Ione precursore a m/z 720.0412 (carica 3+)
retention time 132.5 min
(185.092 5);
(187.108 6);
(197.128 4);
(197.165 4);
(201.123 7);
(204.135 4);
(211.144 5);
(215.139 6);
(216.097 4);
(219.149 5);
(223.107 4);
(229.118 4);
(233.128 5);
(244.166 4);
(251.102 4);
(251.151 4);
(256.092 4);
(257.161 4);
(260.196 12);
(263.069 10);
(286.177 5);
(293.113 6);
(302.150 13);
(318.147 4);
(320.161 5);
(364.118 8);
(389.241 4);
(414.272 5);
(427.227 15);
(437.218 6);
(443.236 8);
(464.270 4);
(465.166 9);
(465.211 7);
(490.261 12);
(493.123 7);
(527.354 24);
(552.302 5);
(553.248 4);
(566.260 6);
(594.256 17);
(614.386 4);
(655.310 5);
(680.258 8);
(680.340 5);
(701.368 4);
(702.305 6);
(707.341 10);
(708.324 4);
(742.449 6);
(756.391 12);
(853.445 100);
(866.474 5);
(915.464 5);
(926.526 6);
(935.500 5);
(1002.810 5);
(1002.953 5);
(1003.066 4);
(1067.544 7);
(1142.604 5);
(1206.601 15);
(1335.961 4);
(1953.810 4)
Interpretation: KTALISQTTM[Oxidation]DVPGFYELK
Conf.: 0.99
Mods: oxidation on M10; Mass error: -0.5 ppm; Matched intensity: 63%; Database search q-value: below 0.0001; Protein's organism: Chlorobaculum tepidum; Precursor neutral mass: 2157.102 Da; Order taken from the database: K1-L4, T8-M10, G14-F15, L18-K19
Annotated peaks: VP internal = 197.128, IS internal = 201.123, SQ internal = 216.097, y2 = 260.196, M[Oxidation]D internal = 263.069, TAL internal = 286.177, YE internal = 293.113, PGF internal = 302.150, TM[Oxidation]D internal = 364.118, y3 = 389.241, b4 = 414.272, y7++ = 427.227, TTM[Oxidation]D internal = 465.166, PGFY internal = 465.211, b5 = 527.354, y4 = 552.302, PGFYE internal = 594.256, b6 = 614.386, PGFYEL internal = 707.341, b7 = 742.449, y6 = 756.391, y7 = 853.445, b9-H2O = 926.526, y9 = 1067.544, b11-CH4SO = 1142.604, b11 = 1206.601

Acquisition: In terms of species, the sample is from Chlorobaculum tepidum TLS. Experimental condition: material: whole cell lysate; time: 20 hours post incubation. The peptides result from digestion with trypsin. These are HCD spectra.